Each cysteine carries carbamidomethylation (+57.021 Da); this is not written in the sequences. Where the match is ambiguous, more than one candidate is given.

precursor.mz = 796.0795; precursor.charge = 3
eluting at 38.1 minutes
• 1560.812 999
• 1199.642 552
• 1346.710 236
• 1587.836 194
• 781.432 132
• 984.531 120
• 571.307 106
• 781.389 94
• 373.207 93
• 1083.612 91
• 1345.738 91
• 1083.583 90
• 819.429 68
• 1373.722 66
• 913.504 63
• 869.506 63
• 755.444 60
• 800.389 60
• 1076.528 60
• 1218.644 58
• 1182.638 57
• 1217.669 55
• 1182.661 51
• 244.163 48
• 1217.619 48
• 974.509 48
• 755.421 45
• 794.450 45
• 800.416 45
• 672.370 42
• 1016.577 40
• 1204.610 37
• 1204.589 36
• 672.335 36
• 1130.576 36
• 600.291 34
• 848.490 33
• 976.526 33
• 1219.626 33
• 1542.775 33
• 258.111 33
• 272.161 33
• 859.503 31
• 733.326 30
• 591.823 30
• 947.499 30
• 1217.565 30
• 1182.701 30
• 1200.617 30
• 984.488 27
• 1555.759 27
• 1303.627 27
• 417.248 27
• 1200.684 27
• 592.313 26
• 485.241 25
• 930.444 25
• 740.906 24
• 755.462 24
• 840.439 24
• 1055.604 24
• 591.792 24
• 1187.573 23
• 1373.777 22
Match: [Gln->pyro-Glu]-QVIHPNQIAVVQEQFTPTPEK (prob. 99%)
Mods: cyclisation to pyroglutamate on the N-terminus
Formula: C108H168N28O33
Bond coverage: 11 of 20
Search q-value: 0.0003
Measured neutral mass: 2385.217 Da
Order taken from the database: Q1-N6, F15-T16, P17-T18, P19-K21
Interpreted peaks: 373.21: y3; 571.31: y5; 591.82: b11++; 672.34: b6; 800.42: b7; 819.43: y7; 913.50: b8; 930.44: y8-NH3; 947.50: y8; 984.53: b9; 1055.60: a10; 1076.53: y9; 1083.58: b10; 1182.66: b11; 1187.57: y10-NH3; 1204.59: y10

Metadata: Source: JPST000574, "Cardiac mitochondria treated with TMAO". The specimen is from Mus musculus. Conditions of this sample: run type: fraction series; material: cardiac mitochondria; extract: SDS-PAGE in-gel tryptic digest. The protein sample was treated with trypsin for digestion. Instrument of acquisition: TripleTOF 5600.